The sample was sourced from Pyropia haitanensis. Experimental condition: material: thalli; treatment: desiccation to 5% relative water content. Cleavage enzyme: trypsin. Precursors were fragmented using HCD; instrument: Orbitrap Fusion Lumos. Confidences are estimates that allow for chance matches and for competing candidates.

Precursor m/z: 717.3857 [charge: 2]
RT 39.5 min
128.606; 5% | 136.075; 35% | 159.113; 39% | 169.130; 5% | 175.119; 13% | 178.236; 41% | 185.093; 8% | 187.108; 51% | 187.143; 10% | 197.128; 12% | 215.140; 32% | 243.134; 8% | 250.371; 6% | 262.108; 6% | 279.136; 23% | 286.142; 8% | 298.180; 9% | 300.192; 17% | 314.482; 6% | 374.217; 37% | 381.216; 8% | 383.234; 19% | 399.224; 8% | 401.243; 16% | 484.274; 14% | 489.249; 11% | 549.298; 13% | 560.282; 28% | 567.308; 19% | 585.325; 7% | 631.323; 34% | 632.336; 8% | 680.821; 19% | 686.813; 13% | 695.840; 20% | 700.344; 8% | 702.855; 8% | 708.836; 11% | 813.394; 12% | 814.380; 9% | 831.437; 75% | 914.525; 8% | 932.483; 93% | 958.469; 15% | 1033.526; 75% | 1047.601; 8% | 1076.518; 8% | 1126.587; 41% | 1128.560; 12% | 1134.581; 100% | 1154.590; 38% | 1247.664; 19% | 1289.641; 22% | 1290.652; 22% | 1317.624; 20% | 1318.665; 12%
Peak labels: 175.119 -> y1 +R | 374.217 -> y4 +AAG | 489.249 -> y5 +D | 560.282 -> y6 +A | 631.323 -> y7 +A | 831.437 -> y9 +IS | 932.483 -> y10 +T | 1033.526 -> y11 +T | 1134.581 -> y12 +T | 1247.664 -> y13 +I | 187.108 -> b2 +SV | 300.192 -> b3 +I | 401.243 -> b4 +T | 700.344 -> y8-H2O | 383.234 -> b4-H2O | 484.274 -> b5-H2O | 585.325 -> b6-H2O | 159.113 -> a2 | 187.143 -> int IT-CO | 197.128 -> int IT-H2O | 215.140 -> int IT
Putative IDs:
#1 SVITTTISAADAAGR - almost certain, 99%
Mods: none | Formula: C59H104N18O23 | Monoisotopic mass: 1432.7522 Da | Intensity explained: 58% | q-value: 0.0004 | Observed mass: 1432.757 Da